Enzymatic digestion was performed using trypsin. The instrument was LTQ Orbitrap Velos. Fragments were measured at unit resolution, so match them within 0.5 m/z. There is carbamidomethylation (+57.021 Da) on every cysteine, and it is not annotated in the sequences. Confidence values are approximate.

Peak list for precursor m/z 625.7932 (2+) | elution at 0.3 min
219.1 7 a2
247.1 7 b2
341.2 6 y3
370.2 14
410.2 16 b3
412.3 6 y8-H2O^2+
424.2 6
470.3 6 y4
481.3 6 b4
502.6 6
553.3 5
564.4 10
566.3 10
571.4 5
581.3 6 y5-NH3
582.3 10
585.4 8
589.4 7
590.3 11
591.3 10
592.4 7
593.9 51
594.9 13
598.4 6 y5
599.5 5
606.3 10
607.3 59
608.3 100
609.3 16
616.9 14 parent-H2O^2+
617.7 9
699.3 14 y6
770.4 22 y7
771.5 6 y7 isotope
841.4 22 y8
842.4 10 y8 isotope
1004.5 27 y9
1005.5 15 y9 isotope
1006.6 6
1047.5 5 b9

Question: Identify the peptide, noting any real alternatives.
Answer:
- M(+15.99)VYAATQEHGK - 99%